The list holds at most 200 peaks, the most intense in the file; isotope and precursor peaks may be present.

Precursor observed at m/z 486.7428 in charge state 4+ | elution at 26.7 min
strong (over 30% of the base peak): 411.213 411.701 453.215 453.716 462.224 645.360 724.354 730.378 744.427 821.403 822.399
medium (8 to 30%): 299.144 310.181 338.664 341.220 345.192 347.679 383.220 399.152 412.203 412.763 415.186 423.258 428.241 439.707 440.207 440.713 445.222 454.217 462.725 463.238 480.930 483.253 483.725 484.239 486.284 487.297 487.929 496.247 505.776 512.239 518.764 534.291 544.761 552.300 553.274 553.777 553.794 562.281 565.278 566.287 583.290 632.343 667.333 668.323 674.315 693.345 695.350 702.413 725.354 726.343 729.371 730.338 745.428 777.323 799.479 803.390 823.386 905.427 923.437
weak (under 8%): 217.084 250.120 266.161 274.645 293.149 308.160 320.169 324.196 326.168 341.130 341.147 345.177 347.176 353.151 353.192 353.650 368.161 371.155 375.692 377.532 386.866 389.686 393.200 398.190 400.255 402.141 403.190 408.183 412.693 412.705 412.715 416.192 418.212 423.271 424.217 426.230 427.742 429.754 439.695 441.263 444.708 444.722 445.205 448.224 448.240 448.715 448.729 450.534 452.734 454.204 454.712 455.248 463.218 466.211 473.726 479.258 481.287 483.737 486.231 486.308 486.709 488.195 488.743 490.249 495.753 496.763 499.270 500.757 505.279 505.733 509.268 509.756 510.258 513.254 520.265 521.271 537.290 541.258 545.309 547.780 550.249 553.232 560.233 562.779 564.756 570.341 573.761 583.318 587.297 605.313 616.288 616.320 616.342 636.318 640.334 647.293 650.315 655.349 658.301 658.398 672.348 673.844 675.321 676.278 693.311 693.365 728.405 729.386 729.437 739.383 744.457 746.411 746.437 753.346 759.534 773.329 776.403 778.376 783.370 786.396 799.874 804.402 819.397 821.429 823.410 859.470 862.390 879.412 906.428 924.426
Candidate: GHRDVQQ[Deamidated]TLSPGDELYK 98%
Mods: deamidation on Q7
Molecular formula: C83H130N24O30
Share of listed intensity explained: 44%
Backbone bonds with an ion: 12 of 16
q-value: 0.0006
Protein match: Peptidoglycan recognition protein 1 (PGLYRP1, Q8SPP7)
Position in protein: 163-179
Taxon: Bos taurus
Peak assignments: 310.181 y2, 423.258 y3, 552.300 y4, 667.333 y5, 724.354 y6, 821.403 y7, 411.213 y7^2, 466.211 b4, 565.278 b5, 693.345 b6, 347.176 b6^2, 822.399 b7, 411.701 b7^2, 923.437 b8, 462.224 b8^2, 518.764 b9^2, 562.281 b10^2, 293.149 y2-NH3, 534.291 y4-H2O, 650.315 y5-NH3, 803.390 y7-H2O, 338.664 b6-NH3^2, 403.190 b7-NH3^2, 905.427 b8-H2O, 453.215 b8-H2O^2, 509.756 b9-H2O^2, 553.274 b10-H2O^2, 537.290 a5, 399.152 int PGDE, 415.186 int GDEL, 512.239 int PGDEL, 412.203 b7^2+i, 412.705 b7^2+2i, 416.192 int GDEL+i, 453.716 b8-H2O^2+i, 454.217 b8-H2O^2+2i, 462.725 b8^2+i, 510.258 b9-H2O^2+i, 553.777 b10-H2O^2+i, 562.779 b10^2+i, 566.287 b5+i, 725.354 y6+i, 906.428 b8-H2O+i

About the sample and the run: The sample comes from Bos taurus. Recorded for this sample: material: feces; setting: rewilded free-ranging herd, forest and coastal foraging; extract: microbial cell protein, in-gel tryptic digest. The protease used was trypsin. Spectra were acquired on timsTOF Pro.